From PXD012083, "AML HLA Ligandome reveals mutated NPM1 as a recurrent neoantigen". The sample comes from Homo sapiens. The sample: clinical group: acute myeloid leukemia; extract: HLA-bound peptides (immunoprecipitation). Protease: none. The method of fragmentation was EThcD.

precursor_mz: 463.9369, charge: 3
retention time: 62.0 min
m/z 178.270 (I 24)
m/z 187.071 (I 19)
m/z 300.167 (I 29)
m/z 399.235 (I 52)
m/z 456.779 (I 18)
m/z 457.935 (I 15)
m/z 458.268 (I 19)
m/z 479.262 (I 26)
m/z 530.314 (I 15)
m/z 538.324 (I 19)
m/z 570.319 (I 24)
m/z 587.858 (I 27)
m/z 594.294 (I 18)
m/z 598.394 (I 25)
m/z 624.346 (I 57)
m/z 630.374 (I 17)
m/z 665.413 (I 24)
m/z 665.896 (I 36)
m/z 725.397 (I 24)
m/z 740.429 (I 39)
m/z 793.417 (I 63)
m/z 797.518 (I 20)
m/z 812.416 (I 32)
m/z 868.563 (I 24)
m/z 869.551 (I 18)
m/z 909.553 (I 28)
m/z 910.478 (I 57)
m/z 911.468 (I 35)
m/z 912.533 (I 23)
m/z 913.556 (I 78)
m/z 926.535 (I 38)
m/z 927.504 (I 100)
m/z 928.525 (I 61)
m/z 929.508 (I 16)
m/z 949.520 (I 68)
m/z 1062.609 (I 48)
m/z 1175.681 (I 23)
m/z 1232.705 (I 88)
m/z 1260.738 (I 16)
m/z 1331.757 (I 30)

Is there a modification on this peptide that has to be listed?
No, nothing to report.

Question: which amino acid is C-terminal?
Arginine (R).

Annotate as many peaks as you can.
{"538.324": "y9^2+", "587.858": "y10^2+", "598.394": "z5", "797.518": "z7", "456.779": "z8^2+", "530.314": "z9^2+", "630.374": "z11^2+", "479.262": "c4", "594.294": "c5", "793.417": "c7", "949.520": "c8", "1062.609": "c9", "1175.681": "c10", "1232.705": "c11", "913.556": "z8+H", "1260.738": "z11+H", "457.935": "parent-H2O^3+", "458.268": "parent-NH3^3+"}

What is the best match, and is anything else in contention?
NTVFDAKRLIGR, 99%

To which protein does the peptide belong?
Heat shock 70 kDa protein 1-like (HSPA1L, P34931), residues 67 to 78; the same sequence is also encoded elsewhere (other genes: 5).

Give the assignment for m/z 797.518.
Peak at m/z 797.518, assigned z7: the last 7 residues (AKRLIGR), charge 1+.

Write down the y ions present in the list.
y9 and y10.

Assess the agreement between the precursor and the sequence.
Taking 463.9369 as the calculated m/z, the error equals 0.0 ppm.